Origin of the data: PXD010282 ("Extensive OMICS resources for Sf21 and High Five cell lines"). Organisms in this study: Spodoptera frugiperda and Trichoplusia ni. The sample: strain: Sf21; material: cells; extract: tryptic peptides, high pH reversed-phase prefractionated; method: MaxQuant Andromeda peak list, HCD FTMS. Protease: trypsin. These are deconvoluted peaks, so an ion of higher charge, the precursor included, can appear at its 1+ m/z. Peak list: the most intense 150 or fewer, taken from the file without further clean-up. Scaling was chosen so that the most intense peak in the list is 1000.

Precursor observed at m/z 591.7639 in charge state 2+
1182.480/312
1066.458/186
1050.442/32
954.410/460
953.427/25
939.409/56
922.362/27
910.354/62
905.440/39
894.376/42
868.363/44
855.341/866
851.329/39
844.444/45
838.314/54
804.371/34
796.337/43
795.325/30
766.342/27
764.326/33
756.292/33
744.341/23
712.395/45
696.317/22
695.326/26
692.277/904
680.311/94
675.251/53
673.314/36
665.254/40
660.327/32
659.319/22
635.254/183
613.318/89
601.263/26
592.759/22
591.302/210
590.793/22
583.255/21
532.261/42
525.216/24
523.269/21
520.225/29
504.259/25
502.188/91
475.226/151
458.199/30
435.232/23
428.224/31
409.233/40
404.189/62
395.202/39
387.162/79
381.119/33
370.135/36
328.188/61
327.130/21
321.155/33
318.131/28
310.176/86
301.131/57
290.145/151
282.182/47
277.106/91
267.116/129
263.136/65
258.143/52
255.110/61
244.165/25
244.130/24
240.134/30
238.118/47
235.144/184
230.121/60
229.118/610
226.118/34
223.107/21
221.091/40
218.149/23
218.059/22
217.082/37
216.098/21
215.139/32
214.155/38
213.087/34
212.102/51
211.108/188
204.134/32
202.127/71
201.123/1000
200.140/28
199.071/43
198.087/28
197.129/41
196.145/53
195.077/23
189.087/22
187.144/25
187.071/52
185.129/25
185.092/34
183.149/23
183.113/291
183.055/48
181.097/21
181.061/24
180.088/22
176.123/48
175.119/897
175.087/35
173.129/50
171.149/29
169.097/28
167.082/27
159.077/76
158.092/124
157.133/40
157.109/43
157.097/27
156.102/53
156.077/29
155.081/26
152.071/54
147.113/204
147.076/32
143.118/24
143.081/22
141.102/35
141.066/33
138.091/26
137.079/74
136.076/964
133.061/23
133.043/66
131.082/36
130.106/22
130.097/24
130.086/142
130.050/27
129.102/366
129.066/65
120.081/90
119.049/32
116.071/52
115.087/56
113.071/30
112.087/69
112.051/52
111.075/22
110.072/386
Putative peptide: EVVYGC[Carbamidomethyl]ANDR [secure]
Modifications: carbamidomethylation on C6 | Elemental formula: C48H75N15O18S | Precursor mass error: -0.2 ppm | Species: Spodoptera frugiperda | Order not fixed by the main ion series: E1-V2
Assignments: 201.123 a(2), 136.076 imm(Y), 692.277 y(6), 175.119 y(1), 855.341 y(7), 229.118 b(2), 954.410 y(8), 211.108 b(2)-18, 235.144 int VY-28, 635.254 y(5), 290.145 y(2), 475.226 y(4), 158.092 y(1)-17, 310.176 b(3)-18, 387.162 y(3)-17, 137.079 imm(Y) 13C, 202.127 a(2) 13C, 112.087 imm(R-17), 133.043 imm(C(cam)), 263.136 int VY, 404.189 y(3), 328.188 b(3), 230.121 b(2) 13C, 838.314 y(7)-17, 675.251 y(6)-17, 176.123 y(1) 13C, 157.109 y(1)-18, 221.091 int YG, 458.199 y(4)-17, 318.131 y(5)^2, 218.059 int GC[Carbamidomethyl], 583.255 parent-17^2